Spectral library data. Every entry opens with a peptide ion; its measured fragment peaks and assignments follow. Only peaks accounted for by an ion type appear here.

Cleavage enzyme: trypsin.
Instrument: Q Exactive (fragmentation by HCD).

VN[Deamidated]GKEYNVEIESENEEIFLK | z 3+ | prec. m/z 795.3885
{186.124, 169} (internal GK)
{199.071, 205} (internal ES-H2O)
{201.123, 225} (internal VE-CO)
{215.139, 417} (internal EI-CO)
{217.082, 200} (internal ES)
{225.124, 184} (internal EI-H2O)
{229.118, 172} (internal VE)
{243.134, 301} (internal EI)
{244.093, 352} (internal EN)
{260.197, 457} (y2)
{373.135, 265} (internal ENE)
{403.687, 158} (b7^2)
{407.265, 872} (y3)
{460.168, 159} (internal ESEN)
{517.743, 370} (b9^2)
{520.351, 318} (y4)
{529.263, 237} (b5)
{649.392, 335} (y5)
{778.436, 180} (y6)
{806.368, 755} (b7)
{892.478, 547} (y7)
{905.436, 690} (b8)
{1021.518, 323} (y8)
{1034.479, 925} (b9)
{1108.553, 1000} (y9)
{1147.562, 174} (b10)
{1219.589, 222} (y10-H2O)
{1237.597, 736} (y10)
{1350.676, 388} (y11)
{1351.684, 460} (y11+i)
Confidence in the match: good, 95%

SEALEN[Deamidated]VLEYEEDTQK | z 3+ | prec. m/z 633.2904
{136.076, 1000} (imm(Y))
{147.113, 302} (y1)
{189.087, 458} (a2)
{215.139, 269} (internal LE-CO)
{217.082, 752} (b2)
{243.134, 288} (internal LE)
{257.160, 226} (y2-H2O)
{258.145, 462} (y2-NH3)
{265.118, 336} (internal EY-CO)
{275.171, 339} (y2)
{288.119, 671} (b3)
{293.113, 208} (internal EY)
{358.160, 209} (internal LEN[Deamidated])
{376.220, 348} (y3)
{429.197, 239} (internal ALEN[Deamidated])
{491.246, 307} (y4)
{620.289, 542} (y5)
{627.264, 204} (b6-H2O)
{645.272, 241} (b6)
{744.341, 262} (b7)
{749.331, 561} (y6)
{912.396, 742} (y7)
{1023.425, 220} (y8-H2O)
{1041.435, 344} (y8)
{1154.522, 198} (y9)
Confidence in the match: good, 95%

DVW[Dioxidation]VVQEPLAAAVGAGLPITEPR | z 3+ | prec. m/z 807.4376
{175.119, 161} (y1)
{183.149, 191} (internal PL-CO)
{187.107, 279} (a2)
{211.144, 154} (internal PL)
{215.102, 182} (b2)
{228.134, 122} (internal VQ)
{258.108, 89} (internal QE)
{272.171, 429} (y2)
{282.181, 154} (internal PLA)
{318.145, 98} (internal VW[Dioxidation])
{356.702, 104} (y6^2)
{433.171, 689} (b3)
{502.262, 89} (y4)
{532.240, 295} (b4)
{631.309, 135} (b5)
{712.398, 1000} (y6)
{825.485, 102} (y7)
{882.506, 496} (y8)
{888.409, 287} (b7)
{953.542, 171} (y9)
{1010.562, 761} (y10)
{1109.630, 195} (y11)
{1180.669, 97} (y12)
Confidence in the match: good, 90%

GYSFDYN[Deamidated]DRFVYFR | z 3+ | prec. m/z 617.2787
{136.076, 964} (imm(Y))
{158.092, 36} (y1-NH3)
{175.119, 167} (y1)
{193.097, 1000} (a2)
{207.112, 260} (internal SF-CO)
{217.097, 22} (internal SF-H2O)
{221.092, 190} (b2)
{235.107, 69} (internal SF)
{251.102, 67} (internal YS)
{263.102, 27} (internal FD)
{290.113, 46} (b3-H2O)
{305.160, 56} (y2-NH3)
{308.124, 53} (b3)
{322.187, 29} (y2)
{350.134, 65} (internal SFD)
{444.247, 304} (y6^2)
{468.223, 34} (y3-NH3)
{485.250, 80} (y3)
{501.761, 484} (y7^2)
{559.275, 45} (y8^2)
{584.318, 45} (y4)
{640.806, 444} (y9^2)
{689.810, 30} (y10-NH3^2)
{698.319, 308} (y10^2)
{731.385, 98} (y5)
{771.853, 233} (y11^2)
{806.363, 35} (y12-H2O^2)
{806.862, 48} (y12-NH3^2)
{815.369, 712} (y12^2)
{985.488, 28} (y7-NH3)
{1100.512, 53} (y8-NH3)
{1263.576, 44} (y9-NH3)
{1378.605, 37} (y10-NH3)
Confidence in the match: firm, 99%